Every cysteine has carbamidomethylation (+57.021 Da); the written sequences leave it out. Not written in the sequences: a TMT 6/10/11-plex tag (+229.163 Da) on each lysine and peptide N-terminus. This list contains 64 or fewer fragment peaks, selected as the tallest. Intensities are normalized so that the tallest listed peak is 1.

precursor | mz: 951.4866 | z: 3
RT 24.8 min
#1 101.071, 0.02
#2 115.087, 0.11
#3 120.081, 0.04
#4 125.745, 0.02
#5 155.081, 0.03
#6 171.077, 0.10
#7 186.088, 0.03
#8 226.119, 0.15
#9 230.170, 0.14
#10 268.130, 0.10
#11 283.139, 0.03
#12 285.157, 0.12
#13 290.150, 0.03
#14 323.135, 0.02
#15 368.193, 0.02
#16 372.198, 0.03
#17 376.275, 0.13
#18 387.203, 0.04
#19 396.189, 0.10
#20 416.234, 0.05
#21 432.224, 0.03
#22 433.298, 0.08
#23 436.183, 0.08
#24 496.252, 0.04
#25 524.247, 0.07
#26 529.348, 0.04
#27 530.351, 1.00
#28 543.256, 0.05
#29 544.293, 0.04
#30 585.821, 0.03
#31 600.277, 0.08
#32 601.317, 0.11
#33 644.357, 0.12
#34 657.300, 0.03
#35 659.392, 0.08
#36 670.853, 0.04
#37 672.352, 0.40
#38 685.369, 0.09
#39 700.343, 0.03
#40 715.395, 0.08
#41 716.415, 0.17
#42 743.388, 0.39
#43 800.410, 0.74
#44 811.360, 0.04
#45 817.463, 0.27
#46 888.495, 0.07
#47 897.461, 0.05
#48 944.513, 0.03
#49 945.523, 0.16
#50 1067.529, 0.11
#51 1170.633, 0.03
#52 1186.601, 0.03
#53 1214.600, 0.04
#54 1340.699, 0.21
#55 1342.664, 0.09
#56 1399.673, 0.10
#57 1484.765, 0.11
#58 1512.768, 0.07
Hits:
1. GEQGAAGPP[Oxidation]GFQGLP[Oxidation]GPQGATGEPGK - 75%
Matched peaks:
101.07	imm(Q)
120.08	imm(F)
155.08	internal GP
171.08	internal P[Oxidation]G
186.09	internal QG
226.12	internal PQ
230.17	cleaved tag
268.13	internal GPP[Oxidation]
283.14	internal GPQ
376.28	y1
396.19	internal P[Oxidation]GPQ
416.23	b2
433.30	y2
524.25	internal P[Oxidation]GPQGA
530.35	y3
543.26	internal PP[Oxidation]GFQ
544.29	b3
585.82	y10++
600.28	internal PP[Oxidation]GFQG
601.32	b4
644.36	a5
659.39	y4
670.85	y12++
672.35	b5
715.40	a6
716.42	y5
743.39	b6
800.41	b7
817.46	y6
888.50	y7
897.46	b8
945.52	y8
1067.53	b10
1170.63	y10
1186.60	a11
1214.60	b11
1340.70	y12
1342.66	b12
1399.67	b13
1484.77	a14
1512.77	b14

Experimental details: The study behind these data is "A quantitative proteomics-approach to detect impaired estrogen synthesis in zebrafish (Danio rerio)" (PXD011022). Organism(s): Danio rerio. Sample details: material: testis; time: 21 days exposure. The peptides result from digestion with trypsin. Measurements were performed with Q Exactive as the instrument.